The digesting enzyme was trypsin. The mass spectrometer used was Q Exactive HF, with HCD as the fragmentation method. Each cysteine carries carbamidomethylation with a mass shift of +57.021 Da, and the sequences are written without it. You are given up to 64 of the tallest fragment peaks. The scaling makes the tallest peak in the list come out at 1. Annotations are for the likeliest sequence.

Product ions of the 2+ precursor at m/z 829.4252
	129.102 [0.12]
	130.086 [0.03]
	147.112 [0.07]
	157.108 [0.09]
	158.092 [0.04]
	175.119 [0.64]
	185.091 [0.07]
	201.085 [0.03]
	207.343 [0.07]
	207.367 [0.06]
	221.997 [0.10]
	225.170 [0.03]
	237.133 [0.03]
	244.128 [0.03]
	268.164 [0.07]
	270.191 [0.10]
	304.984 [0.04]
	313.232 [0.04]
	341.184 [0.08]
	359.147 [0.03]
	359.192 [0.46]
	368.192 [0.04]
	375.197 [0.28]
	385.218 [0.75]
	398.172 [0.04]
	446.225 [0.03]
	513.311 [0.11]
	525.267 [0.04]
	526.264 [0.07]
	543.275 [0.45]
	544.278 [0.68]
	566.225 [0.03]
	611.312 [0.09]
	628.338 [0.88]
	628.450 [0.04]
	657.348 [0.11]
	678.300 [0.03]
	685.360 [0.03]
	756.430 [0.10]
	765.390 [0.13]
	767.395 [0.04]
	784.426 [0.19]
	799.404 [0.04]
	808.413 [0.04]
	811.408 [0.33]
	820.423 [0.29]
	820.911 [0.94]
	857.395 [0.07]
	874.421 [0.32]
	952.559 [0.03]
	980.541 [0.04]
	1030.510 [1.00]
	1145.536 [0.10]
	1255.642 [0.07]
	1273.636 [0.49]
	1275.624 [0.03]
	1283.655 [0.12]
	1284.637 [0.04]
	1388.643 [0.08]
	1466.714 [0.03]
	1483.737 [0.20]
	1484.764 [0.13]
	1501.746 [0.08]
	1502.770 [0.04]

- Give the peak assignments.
  m/z 175.12: y1+ +R
m/z 375.20: y3+ +AE
m/z 678.30: y6+ +SSE
m/z 874.42: y8+ +PV
m/z 1030.51: y10+ +GV
m/z 1145.54: y11+ +D
m/z 1273.64: y12+ +K
m/z 1388.64: y13+ +D
m/z 1501.75: y14+ +L
m/z 270.19: b2+ +RL
m/z 385.22: b3+ +D
m/z 513.31: b4+ +K
m/z 628.34: b5+ +D
m/z 685.36: b6+ +G
m/z 784.43: b7+ +V
m/z 980.54: b9+ +PV
m/z 1283.66: b12+ +SSE
m/z 1483.74: b14+ +AE
m/z 157.11: y1-H2O+
m/z 158.09: y1-NH3+
m/z 857.40: y8-NH3+
m/z 368.19: b3-NH3+
m/z 611.31: b5-NH3+
m/z 767.40: b7-NH3+
m/z 1466.71: b14-NH3+
m/z 756.43: a7+
m/z 952.56: a9+
m/z 820.42: precursor-H2O++
m/z 820.91: precursor-NH3++
m/z 201.09: internal EA
m/z 244.13: internal DK

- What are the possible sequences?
  RLDKDGVPVSSEAER
P(correct): 0.99
Close rivals: none close

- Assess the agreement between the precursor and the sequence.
  Computed m/z 829.4288, giving -4.4 ppm error.

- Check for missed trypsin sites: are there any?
  2 missed: after R1 and K4.